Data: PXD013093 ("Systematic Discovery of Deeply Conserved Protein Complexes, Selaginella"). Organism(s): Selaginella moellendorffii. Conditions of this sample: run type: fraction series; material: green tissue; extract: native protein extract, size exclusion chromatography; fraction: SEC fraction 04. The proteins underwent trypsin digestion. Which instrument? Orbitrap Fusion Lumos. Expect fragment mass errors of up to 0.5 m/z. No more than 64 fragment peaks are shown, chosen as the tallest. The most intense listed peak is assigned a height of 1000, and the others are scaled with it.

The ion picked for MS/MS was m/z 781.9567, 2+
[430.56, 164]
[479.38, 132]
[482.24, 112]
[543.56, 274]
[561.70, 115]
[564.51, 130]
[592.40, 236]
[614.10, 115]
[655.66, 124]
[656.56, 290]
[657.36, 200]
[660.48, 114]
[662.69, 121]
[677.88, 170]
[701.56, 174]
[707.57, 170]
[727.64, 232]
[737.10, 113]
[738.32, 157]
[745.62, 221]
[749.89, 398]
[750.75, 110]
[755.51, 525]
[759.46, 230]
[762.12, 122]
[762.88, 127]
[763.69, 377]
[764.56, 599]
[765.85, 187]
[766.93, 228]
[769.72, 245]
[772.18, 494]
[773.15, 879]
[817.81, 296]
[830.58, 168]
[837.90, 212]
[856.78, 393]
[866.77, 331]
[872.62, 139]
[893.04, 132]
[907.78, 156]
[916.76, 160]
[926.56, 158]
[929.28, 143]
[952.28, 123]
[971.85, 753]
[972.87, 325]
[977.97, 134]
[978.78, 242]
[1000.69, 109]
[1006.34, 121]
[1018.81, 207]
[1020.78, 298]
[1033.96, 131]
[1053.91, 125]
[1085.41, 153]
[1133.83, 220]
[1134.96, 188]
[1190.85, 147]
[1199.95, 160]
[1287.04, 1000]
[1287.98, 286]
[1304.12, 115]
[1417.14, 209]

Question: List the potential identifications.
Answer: LYSDLDSLLLGLIK (prob. 99%)

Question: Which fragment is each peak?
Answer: y4+ = 430.56; b4+ = 479.38; y5+ = 543.56; a5+ = 564.51; b5+ = 592.40; y6+ = 656.56; b6+ = 707.57; y7+ = 769.72; p-H2O++ = 773.15; y8+ = 856.78; b8+ = 907.78; y9+ = 971.85; y9+ iso1 = 972.87; b9+ = 1020.78; b10+ = 1133.83; b10+ iso1 = 1134.96; b11+ = 1190.85; y11+ = 1199.95; y12+ = 1287.04; y12+ iso1 = 1287.98; b13+ = 1417.14

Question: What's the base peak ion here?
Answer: It is y12+ at m/z 1287.04: the last 12 residues (SDLDSLLLGLIK), charge 1+.